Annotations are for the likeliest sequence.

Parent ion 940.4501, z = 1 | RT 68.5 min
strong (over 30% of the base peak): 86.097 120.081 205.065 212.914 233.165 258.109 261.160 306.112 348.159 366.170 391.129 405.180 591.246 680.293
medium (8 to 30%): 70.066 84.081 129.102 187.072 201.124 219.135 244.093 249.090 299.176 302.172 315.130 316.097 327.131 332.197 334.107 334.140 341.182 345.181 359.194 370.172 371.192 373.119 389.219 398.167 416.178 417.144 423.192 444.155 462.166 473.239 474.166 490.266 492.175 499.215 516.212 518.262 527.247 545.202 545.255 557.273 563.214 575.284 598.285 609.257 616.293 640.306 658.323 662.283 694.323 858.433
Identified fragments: 86.097 [immonium L/I] | 120.081 [immonium F] | 201.124 [y2-H2O+] | 219.135 [y2+] | 233.165 [a2+] | 244.093 [internal-GEG] | 258.109 [internal-AGE] | 261.160 [b2+] | 302.172 [y3-CH4SO+] | 306.112 [internal-GM[Oxidation]T] | 315.130 [internal-AGEG] | 316.097 [internal-EGM[Oxidation]-H2O] | 332.197 [b3+] | 334.107 [internal-EGM[Oxidation]] | 348.159 [y3-H2O+] | 359.194 [y4-CH4SO+] | 366.170 [y3+] | 371.192 [internal-LAGE] | 389.219 [b4+] | 391.129 [internal-GEGM[Oxidation]] | 405.180 [y4-H2O+] | 423.192 [y4+] | 490.266 [a5+] | 518.262 [b5+] | 545.255 [y6-CH4SO+] | 557.273 [b6-H2O+] | 575.284 [b6+] | 591.246 [y6-H2O+] | 609.257 [y6+] | 616.293 [y7-CH4SO+] | 658.323 [b7-CH4SO+] | 662.283 [y7-H2O+] | 680.293 [y7+]
Best match: FLAGEGM[Oxidation]TV
Est. probability: 0.99
PTMs: oxidation on M7
Intensity explained: 63%
Cleavages seen: 6 of 8
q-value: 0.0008
Species: Homo sapiens
Precursor neutral mass: 939.443 Da
Order not shown by the fragments: F1-L2, T8-V9

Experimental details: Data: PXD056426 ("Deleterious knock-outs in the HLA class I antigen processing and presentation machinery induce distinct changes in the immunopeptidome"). The sample comes from Homo sapiens. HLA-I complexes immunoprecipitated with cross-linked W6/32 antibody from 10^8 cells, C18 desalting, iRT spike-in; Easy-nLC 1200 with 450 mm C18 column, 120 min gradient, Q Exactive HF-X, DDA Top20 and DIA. Conditions of this sample: strain: HAP1; material: cultured cells; extract: HLA class I immunopeptides (W6/32 immunoprecipitation). Enzyme field: none; sample not digested. The technique used to fragment the peptides was HCD.